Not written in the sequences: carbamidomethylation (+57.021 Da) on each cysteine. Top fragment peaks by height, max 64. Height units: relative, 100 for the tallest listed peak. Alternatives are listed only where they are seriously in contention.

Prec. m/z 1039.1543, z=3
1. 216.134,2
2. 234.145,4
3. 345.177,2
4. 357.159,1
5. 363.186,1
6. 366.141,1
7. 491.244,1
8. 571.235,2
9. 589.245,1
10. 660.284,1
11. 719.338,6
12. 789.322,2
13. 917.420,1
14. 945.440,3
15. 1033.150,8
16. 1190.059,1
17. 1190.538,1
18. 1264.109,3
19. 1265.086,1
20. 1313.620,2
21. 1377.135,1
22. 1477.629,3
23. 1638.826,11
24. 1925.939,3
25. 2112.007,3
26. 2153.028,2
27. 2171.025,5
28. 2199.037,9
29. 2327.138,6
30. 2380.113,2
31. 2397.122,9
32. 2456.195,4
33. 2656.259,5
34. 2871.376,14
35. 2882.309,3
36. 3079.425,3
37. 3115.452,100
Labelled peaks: 234.145 (y2 +SK) | 363.186 (y3 +E) | 491.244 (y4 +Q) | 719.338 (y6 +PM) | 945.440 (y8 +PE) | 1638.826 (y15) | 1925.939 (y18 +ATD) | 2112.007 (y20 +GE) | 2199.037 (y21 +S) | 2327.138 (y22 +K) | 2456.195 (y23 +E) | 1264.109 (y24 2+ +A) | 2656.259 (y25 +E) | 2871.376 (y27 +SK) | 589.245 (b5) | 660.284 (b6 +A) | 789.322 (b7 +E) | 917.420 (b8 +K) | 1477.629 (b14) | 2171.025 (b21) | 2397.122 (b23 +PE) | 1377.135 (b26 2+ +PMQ) | 2882.309 (b27 +E) | 216.134 (y2-H2O) | 345.177 (y3-H2O) | 571.235 (b5-H2O) | 2153.028 (b21-H2O) | 2380.113 (b23-NH3) | 1190.059 (b23-H2O 2+) | 1033.150 (precursor-H2O 3+) | 3115.452 (precursor) | 357.159 (internal-PMQ)
Putative peptide: EDSKEAEKSGEATDGARPQALPEPMQESK
Certainty: high
PTMs: none; Chemical formula: C127H207N37O52S; Calculated mass: 3114.4412 Da; Source protein: Chromogranin-A (CHGA, P10645); Protein positions: 134-162; Organism: Homo sapiens; Residues the ladder does not order: E1-D2, S3-K4, G10-E11, A12-D14, G15-L21, P22-E23, P24-M25, S28-K29

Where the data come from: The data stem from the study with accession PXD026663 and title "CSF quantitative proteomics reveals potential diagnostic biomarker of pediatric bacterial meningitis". The sample under study is from Homo sapiens. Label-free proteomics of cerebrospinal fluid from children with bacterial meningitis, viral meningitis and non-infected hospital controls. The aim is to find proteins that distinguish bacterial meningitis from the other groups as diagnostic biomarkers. Experimental condition: material: cerebrospinal fluid. Peptides were produced with trypsin as the protease. Source instrument: Q Exactive. Multiply charged fragments may be listed at their singly charged m/z, since the data were charge-deconvoluted.